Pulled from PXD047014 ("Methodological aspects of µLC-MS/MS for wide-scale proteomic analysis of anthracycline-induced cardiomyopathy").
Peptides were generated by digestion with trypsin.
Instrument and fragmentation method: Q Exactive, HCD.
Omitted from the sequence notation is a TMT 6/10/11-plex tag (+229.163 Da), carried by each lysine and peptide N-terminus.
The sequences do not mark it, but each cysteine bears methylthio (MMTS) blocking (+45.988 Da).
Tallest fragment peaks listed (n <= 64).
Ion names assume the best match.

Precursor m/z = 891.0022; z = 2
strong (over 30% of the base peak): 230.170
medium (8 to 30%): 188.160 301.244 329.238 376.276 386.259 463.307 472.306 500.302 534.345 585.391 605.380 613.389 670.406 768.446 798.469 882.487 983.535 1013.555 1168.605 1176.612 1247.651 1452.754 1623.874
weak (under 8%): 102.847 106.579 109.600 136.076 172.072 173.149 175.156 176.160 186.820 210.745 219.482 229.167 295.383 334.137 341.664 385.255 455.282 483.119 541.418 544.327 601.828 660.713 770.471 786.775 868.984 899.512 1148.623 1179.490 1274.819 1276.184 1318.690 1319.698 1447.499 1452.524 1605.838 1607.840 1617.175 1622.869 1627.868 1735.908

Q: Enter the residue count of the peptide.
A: It contains 13 residues.

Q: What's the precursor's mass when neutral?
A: Neutral mass = 2 × (m/z − 1.00728) = 1779.990 Da.

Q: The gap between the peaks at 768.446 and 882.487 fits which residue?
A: A gap of 114.041 fits asparagine (N), residue mass 114.043.

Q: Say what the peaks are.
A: 376.276 y1 | 463.307 y2 | 534.345 y3 | 605.380 y4 | 768.446 y5 | 882.487 y6 | 983.535 y7 | 1168.605 y9 | 1452.754 y12 | 329.238 b1 | 386.259 b2 | 500.302 b3 | 613.389 b4 | 670.406 b5 | 798.469 b6 | 899.512 b7 | 1013.555 b8 | 1176.612 b9 | 1247.651 b10 | 1318.690 b11 | 301.244 a1 | 472.306 a3 | 585.391 a4 | 770.471 a6 | 1148.623 a9 | 172.072 int. GN | 136.076 imm. Y | 230.170 whole tag | 1319.698 b11 M+1

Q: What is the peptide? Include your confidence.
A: VGNLGQTNYAASK - 99%